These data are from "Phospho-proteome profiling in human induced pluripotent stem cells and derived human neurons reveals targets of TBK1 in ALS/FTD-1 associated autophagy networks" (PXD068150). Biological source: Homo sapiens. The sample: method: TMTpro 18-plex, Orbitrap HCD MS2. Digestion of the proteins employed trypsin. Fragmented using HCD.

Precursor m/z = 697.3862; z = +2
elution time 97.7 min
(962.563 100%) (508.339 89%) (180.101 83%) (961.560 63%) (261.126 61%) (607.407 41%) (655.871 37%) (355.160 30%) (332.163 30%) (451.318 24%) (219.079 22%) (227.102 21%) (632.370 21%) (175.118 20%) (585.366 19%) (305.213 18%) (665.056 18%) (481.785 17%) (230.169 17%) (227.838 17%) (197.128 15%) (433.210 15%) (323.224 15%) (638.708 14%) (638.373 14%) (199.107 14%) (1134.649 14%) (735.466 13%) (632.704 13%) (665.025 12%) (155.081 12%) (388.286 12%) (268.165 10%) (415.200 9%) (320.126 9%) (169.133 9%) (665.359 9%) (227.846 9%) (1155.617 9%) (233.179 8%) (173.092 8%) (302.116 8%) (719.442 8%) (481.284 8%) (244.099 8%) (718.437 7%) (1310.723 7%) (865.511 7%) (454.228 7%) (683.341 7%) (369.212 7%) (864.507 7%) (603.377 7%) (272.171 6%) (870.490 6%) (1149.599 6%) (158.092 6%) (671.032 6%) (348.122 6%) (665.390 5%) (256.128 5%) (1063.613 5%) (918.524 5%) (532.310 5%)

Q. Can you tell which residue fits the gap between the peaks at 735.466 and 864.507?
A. The gap is 129.041, which matches glutamate (E), residue mass 129.043.

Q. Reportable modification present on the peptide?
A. Yes. Modification(s): oxidation on M2 and a TMTpro tag on K10.

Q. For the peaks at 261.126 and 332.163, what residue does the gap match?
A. The residue mass of alanine (A) is 71.037, which matches the gap of 71.037.

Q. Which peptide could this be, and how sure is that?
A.
1) IM(ox)ATPEQVGK(tmtpro), 0.99

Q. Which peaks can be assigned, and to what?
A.
y(1) 451.318
y(2) 508.339
y(3) 607.407
y(4) 735.466
y(5) 864.507
y(6) 961.560
y(6)++ 481.284
b(2) 261.126
b(3) 332.163
b(4) 433.210
y(4)-NH3 718.437
b(2)-CH4SO 197.128
b(3)-CH4SO 268.165
b(4)-CH4SO 369.212
b(4)-H2O 415.200
precursor-CH4SO++ 665.390
M(ox)AT-H2O internal 302.116
M(ox)AT internal 320.126
PEQ internal 355.160
PEQV internal 454.228
tag ion 305.213
y(5) iso1 865.511

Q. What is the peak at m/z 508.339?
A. m/z 508.339 = y(2); the last 2 residues (GK), charge 1+.

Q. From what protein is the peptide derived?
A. X-ray repair cross-complementing protein 6 (XRCC6, P12956), residues 452 to 461.

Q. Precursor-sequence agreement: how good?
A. Using the theoretical m/z of 697.3876, one obtains an error of -2.1 ppm.